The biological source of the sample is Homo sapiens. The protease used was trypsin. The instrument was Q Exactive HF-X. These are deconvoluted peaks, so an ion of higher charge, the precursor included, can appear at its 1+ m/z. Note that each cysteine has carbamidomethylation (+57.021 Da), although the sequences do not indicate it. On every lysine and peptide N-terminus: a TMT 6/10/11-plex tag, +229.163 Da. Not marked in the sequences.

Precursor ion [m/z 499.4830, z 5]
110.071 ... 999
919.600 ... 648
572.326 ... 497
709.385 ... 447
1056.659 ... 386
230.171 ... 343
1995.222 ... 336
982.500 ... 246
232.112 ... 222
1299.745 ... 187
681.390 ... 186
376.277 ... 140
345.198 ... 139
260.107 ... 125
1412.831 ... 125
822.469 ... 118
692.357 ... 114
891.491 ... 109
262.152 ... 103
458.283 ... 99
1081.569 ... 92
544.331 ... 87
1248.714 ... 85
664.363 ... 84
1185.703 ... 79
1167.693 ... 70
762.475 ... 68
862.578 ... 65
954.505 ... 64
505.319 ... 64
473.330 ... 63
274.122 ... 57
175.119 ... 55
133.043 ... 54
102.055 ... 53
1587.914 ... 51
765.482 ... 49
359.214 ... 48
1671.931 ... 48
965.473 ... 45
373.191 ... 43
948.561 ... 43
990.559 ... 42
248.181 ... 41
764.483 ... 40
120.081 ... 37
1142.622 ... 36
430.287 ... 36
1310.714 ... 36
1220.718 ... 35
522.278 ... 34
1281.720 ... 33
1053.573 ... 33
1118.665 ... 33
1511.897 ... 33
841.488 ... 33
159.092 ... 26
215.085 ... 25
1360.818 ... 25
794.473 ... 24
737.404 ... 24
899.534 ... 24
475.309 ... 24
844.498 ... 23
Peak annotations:
- y1, 376.277
- y2, 505.319
- y3, 862.578
- y4, 919.600
- y5, 1056.659
- y6, 1185.703
- y7, 1299.745
- y8, 1412.831
- y9, 1511.897
- y10, 1671.931
- b1, 345.198
- b2, 458.283
- b3, 572.326
- b4, 709.385
- b5, 822.469
- b6, 982.500
- b7, 1081.569
- y6-H2O, 1167.693
- b4-NH3, 692.357
- b6-NH3, 965.473
- a2, 430.287
- a3, 544.331
- a4, 681.390
- a5, 794.473
- a6, 954.505
- a7, 1053.573
- int CV-CO, 232.112
- int CV, 260.107
- int IC, 274.122
- int ICV, 373.191
- imm. E, 102.055
- imm. H, 110.071
- imm. C(cam), 133.043
- whole tag, 230.171
Top hit: DLNHICVINEHGKEK
Chance of being right: 99%
Modified residues: only the fixed ones; Formula: C100[13C]12H184N27[15N]3O31S; Monoisotopic mass: 2492.3778 Da; Share of listed intensity explained: 78%